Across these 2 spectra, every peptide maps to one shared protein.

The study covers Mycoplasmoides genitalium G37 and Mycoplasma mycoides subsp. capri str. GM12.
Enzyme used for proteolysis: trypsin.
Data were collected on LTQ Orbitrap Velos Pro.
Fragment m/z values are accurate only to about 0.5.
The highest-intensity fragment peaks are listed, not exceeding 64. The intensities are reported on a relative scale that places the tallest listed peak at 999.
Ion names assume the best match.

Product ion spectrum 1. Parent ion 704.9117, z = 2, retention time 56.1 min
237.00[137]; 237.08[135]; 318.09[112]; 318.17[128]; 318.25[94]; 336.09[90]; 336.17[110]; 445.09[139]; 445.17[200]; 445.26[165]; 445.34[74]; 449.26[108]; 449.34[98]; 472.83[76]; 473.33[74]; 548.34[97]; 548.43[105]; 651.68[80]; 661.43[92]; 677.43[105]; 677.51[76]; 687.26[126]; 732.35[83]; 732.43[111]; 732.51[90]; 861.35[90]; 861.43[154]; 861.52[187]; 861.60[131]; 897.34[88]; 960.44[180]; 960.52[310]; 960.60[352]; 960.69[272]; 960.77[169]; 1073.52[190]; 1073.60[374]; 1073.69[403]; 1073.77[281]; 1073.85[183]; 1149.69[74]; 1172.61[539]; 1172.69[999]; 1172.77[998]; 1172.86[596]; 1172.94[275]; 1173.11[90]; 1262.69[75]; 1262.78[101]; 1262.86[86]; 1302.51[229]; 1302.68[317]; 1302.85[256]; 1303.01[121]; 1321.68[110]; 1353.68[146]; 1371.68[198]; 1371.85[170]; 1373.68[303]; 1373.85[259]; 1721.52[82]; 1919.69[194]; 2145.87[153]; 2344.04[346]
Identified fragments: {"237.00": "b2", "318.17": "b3-H2O", "336.17": "b3", "449.26": "b4", "548.43": "b5", "661.43": "y6", "677.43": "b6", "732.43": "y7", "861.52": "y8", "960.60": "y9", "1073.69": "y10", "1149.69": "b11", "1172.69": "y11", "1262.78": "b12"}
Peptide matches:
1. HVVIVEATTQAIK (confidence 99%)

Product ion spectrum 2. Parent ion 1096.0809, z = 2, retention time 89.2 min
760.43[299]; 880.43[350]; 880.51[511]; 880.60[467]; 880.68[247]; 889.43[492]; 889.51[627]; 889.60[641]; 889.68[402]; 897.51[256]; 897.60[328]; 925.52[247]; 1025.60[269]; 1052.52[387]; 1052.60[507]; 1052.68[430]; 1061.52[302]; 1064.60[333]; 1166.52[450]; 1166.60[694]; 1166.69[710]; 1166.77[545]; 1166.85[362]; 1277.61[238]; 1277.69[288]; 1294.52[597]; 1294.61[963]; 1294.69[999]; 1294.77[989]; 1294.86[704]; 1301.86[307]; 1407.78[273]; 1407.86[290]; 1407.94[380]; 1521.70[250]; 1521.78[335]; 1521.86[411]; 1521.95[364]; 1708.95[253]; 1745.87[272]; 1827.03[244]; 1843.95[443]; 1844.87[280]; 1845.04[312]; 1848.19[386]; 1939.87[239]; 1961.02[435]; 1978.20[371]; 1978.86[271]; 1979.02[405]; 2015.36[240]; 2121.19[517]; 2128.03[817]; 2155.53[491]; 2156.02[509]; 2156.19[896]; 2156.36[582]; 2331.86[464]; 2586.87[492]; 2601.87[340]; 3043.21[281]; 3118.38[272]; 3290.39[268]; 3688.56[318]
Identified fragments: {"760.43": "y7", "880.51": "b8-NH3", "889.60": "y8", "897.60": "b8", "1025.60": "b9", "1052.60": "y9", "1166.69": "y10", "1277.69": "y11-NH3", "1294.69": "y11", "1407.94": "y12", "1521.86": "y13", "1745.87": "b15", "1827.03": "b16-H2O", "1939.87": "b17-H2O", "1979.02": "y17"}
Peptide matches:
1. LVLNTENIQNYEQSVVLSK (confidence 99%)

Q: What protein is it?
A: Small ribosomal subunit protein bS6 (rpsF, Q6MUK4, Mycoplasma mycoides).

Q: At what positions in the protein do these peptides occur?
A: HVVIVEATTQAIK (59-71), LVLNTENIQNYEQSVVLSK (87-105).

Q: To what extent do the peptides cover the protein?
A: The coverage comes to 32 of 137 residues, or 23%.